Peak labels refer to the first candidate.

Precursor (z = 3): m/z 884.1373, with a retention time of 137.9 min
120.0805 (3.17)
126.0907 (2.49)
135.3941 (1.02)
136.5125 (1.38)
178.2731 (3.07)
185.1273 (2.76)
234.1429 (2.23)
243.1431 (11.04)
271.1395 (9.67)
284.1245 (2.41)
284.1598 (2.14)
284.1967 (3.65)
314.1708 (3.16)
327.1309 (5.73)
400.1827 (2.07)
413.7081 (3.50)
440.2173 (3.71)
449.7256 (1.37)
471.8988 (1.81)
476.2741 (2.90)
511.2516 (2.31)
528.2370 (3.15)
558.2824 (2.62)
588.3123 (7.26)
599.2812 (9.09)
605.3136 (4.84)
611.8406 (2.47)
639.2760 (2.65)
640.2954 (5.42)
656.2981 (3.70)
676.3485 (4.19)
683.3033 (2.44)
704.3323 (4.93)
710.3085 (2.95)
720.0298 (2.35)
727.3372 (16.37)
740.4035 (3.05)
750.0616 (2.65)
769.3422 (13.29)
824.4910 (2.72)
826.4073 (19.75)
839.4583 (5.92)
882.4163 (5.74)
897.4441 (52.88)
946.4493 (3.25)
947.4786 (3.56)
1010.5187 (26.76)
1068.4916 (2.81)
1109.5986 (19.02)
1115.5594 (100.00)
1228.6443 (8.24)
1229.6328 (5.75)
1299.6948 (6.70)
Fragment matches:
* 234.1429 = y2 +SK
* 476.2741 = y4 +EI
* 605.3136 = y5 +E
* 676.3485 = y6 +A
* 1115.5594 = y10
* 558.2824 = y10²⁺
* 1228.6443 = y11 +I
* 1299.6948 = y12 +A
* 271.1395 = b2 +[Carbamidomethyl]-NV
* 400.1827 = b3 +E
* 528.2370 = b4 +Q
* 599.2812 = b5 +A
* 656.2981 = b6 +G
* 727.3372 = b7 +A
* 826.4073 = b8 +V
* 897.4441 = b9 +A
* 1010.5187 = b10 +L
* 1109.5986 = b11 +V
* 639.2760 = b6-NH3
* 710.3085 = b7-NH3
* 243.1431 = a2
* 185.1273 = int(AL)
* 284.1967 = int(VAL)
* 314.1708 = int(LEA)
* 327.1309 = int(PND)
* 440.2173 = int(IPND)
* 511.2516 = int(PNDLA)
* 640.2954 = int(PNDLAE)
First choice: [Carbamidomethyl]-NVEQAGAVALVLEAIPNDLAEEISK
Match confidence: leaning, 70%
Close rivals: nothing close
Measured neutral mass: 2649.390 Da

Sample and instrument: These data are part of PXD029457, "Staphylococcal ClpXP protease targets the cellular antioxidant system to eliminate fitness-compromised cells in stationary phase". Species sampled: Staphylococcus aureus. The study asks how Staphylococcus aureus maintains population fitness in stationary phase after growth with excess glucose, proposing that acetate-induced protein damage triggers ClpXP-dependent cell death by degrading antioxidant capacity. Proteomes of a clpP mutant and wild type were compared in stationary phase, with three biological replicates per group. Proteolysis: trypsin. Mass spectrometer used: Orbitrap Fusion Lumos.